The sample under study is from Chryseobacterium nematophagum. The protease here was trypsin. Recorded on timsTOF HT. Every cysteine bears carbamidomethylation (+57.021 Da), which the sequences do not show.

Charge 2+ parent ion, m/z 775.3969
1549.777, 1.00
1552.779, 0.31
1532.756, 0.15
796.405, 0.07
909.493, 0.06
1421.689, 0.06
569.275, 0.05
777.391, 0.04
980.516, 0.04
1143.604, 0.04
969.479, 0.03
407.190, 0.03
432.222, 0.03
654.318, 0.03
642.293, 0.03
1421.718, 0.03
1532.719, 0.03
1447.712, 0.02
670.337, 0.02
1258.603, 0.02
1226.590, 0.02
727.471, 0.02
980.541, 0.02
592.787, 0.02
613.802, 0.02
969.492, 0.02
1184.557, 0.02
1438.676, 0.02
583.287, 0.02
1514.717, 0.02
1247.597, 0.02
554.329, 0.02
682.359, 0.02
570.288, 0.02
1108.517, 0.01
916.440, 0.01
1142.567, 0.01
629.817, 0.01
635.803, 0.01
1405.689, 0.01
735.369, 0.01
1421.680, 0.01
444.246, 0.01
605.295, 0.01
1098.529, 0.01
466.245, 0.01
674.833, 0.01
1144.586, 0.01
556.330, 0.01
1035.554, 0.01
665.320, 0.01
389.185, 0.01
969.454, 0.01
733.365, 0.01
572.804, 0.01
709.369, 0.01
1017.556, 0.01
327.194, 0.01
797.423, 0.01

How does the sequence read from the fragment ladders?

Precursor at m/z 775.3969 and 2+, hence neutral mass 1548.779 Da.

The y-ion series, read from the C-terminus, with a start of 19.018 (water plus a proton):
y? 432.222: +413.204 = a gap, not read here
y? 569.275: +137.053 = H
y? 682.359: +113.084 = L/I
y? 796.405: +114.046 = N
y? 909.493: +113.088 = L/I
y? 980.516: +71.023 = A
y? 1258.603: +278.087 = tentatively D + Y, or M + M(+15.99), order unknown
y? 1421.680: +163.077 = Y
The gap from the last y ion to the whole peptide (MH+) is 128.11, which corresponds to K

Series: b; read from: N-terminus; start: a proton (1.007):
b? 407.190: +406.183 = a gap, not read here
b? 1247.597: +840.407 = a gap, not read here
Delta mass, final b ion to full peptide (MH+ minus water): 284.18 = tentatively K + R, or Q + R, order unknown

The complement of y 1258.603 lies 115.00 from b 407.190: D
The complement of y 980.516 lies 163.09 from b 407.190: Y
The complement of y 432.222 lies 129.03 from b 1247.597: E

Result: KYDYALNLHE[gap 284.18], incomplete where a mass is shown. L is written for L/I.

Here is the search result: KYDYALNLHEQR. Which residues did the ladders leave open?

Gap 284.18 -> QR (284.160)
Total: 1548.768 Da calculated, 1548.779 Da from the precursor.

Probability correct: 99%
Interpreted peaks: 1549.777 = precursor, 796.405 = y6, 909.493 = y7, 569.275 = y4, 980.516 = y8, 1143.604 = y9, 407.190 = b3, 432.222 = y3, 1258.603 = y10, 1247.597 = b10, 682.359 = y5, 629.817 = y10^2+, 1421.680 = y11, 389.185 = b3-18